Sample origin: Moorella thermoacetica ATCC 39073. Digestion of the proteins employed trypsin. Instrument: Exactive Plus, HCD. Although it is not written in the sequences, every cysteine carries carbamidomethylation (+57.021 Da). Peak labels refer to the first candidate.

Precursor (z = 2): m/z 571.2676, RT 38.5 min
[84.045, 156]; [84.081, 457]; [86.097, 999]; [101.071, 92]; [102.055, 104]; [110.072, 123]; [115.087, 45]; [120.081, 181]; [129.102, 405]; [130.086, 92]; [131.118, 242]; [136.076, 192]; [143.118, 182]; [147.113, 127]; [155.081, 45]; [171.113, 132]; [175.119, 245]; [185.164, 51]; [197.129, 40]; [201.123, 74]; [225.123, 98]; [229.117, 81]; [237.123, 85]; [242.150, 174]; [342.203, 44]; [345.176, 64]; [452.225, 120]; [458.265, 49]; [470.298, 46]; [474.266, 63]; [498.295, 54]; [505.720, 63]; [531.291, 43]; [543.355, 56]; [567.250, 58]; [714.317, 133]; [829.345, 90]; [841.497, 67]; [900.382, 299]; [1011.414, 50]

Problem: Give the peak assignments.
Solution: L/I immonium at 86.097; y7 at 900.382; y1 at 175.119; Y immonium at 136.076; F immonium at 120.081; b2 at 242.150; Q-NH3 immonium at 84.045; y5 at 714.317; y3 at 452.225; b2-NH3 at 225.123; Q immonium at 101.071; y6 at 829.345; y8-H2O++ at 505.720; y4 at 567.250; y8-NH3 at 1011.414

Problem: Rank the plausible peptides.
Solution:
1. LQADFDNYR (prob. 99%)

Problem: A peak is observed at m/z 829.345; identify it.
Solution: The peak at m/z 829.345 is the ion y6, which here means the last 6 residues (DFDNYR), charge 1+.

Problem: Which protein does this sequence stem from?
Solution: Protein GrpE (grpE, Q2RKX5), residues 81 to 89; the same sequence is also encoded elsewhere (other genes: 1).

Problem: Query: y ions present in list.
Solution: y1, y3, y4, y5, y6 and y7.

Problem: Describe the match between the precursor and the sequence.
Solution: The theoretical m/z is 571.2673, which gives an error of +0.6 ppm.